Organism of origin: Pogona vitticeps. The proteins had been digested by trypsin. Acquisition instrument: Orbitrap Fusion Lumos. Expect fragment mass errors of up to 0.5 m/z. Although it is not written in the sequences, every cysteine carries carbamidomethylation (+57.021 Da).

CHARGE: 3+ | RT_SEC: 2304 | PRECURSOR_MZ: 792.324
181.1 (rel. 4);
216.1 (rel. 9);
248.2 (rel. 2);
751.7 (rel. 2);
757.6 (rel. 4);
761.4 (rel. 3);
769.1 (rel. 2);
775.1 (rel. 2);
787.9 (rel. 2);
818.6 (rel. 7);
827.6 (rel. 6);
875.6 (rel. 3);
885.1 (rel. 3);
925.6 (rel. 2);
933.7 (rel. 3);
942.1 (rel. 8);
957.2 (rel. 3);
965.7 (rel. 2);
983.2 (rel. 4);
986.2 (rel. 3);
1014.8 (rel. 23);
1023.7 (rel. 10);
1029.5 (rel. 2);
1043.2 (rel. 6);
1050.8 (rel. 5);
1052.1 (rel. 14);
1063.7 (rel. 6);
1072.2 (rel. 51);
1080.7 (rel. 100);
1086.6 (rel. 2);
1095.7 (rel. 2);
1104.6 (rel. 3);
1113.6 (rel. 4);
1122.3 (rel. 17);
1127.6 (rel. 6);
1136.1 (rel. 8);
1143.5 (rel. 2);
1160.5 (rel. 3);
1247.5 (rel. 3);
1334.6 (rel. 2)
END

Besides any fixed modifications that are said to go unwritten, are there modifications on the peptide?
No modifications to list.

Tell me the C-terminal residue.
It is asparagine (N).

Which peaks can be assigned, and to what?
248.2: y2 +DN; 1160.5: y10; 1247.5: y11 +S; 1334.6: y12 +S; 827.6: y14(2+) +RY; 885.1: y15(2+) +D; 942.1: y16(2+) +N; 1023.7: y17(2+) +Y; 1052.1: y18(2+) +G; 1080.7: y19(2+) +G; 216.1: b2 +SQ; 983.2: b18(2+); 1122.3: b20(2+) +YD; 1014.8: y17-H2O(2+) or y17-NH3(2+)

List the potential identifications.
SQGGYNDRYSSGGSYRDNYDN
Confidence in the match: 0.99

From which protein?
RNA-binding protein 3 (LOC110081131, A0A6J0TXJ0), residues 132 to 152.

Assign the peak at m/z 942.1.
m/z: 942.1 | Ion: y16(2+) | Description: the last 16 residues (NDRYSSGGSYRDNYDN), charge 2+